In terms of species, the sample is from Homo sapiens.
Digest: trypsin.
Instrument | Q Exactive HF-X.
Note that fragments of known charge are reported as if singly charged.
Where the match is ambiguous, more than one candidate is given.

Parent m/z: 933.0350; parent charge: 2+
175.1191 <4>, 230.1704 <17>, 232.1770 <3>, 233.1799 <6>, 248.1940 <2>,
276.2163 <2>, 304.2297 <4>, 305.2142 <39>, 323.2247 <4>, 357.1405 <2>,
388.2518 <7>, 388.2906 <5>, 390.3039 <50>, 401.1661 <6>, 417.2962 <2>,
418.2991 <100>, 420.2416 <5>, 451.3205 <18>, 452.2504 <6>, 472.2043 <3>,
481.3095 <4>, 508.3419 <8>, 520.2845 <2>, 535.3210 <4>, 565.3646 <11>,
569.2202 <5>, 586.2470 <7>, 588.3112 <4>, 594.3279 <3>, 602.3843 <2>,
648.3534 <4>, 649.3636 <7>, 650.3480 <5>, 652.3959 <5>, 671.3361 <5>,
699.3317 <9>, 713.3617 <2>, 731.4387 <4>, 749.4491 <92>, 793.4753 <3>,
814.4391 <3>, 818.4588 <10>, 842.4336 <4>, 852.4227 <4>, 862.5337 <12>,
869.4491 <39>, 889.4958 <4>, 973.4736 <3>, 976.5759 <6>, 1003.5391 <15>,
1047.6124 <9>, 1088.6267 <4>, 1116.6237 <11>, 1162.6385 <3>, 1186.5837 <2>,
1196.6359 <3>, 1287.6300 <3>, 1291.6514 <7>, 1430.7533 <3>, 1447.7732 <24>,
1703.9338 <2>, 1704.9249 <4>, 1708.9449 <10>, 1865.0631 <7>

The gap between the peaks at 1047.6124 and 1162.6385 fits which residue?
Subtraction gives 115.0261, which matches the residue mass of aspartate (D) (115.0269).

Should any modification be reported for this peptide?
Yes, report a TMTpro tag on the N-terminus and a TMTpro tag on K13.

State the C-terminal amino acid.
Lysine, symbol K.

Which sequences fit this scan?
(+304.21)-IPSTDANLPSGGK(+304.21) (almost certain, 99%)

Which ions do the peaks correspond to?
418.2991 → b1
749.4491 → y5
390.3039 → a1
305.2142 → intact tag
1447.7732 → y12
451.3205 → y1
1003.5391 → b7
862.5337 → y6
1116.6237 → b8
565.3646 → y3
818.4588 → b5
1047.6124 → y8
508.3419 → y2
586.2470 → internal-PSTDAN
1865.0631 → precursor
976.5759 → y7
401.1661 → internal-PSTD
652.3959 → y4
889.4958 → b6
731.4387 → y5-H2O
1088.6267 → a8
1162.6385 → y9
472.2043 → internal-PSTDA
1430.7533 → y12-NH3
602.3843 → b3

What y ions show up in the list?
y1, y2, y3, y4, y5, y6, y7, y8, y9 and y12.

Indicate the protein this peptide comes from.
Ras-related protein Rab-22A (RAB22A, Q9UL26), residues 166 to 178.

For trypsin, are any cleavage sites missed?
No missed sites.

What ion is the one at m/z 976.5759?
Identity of m/z 976.5759: y7 - the last 7 residues (NLPSGGK), charge 1+.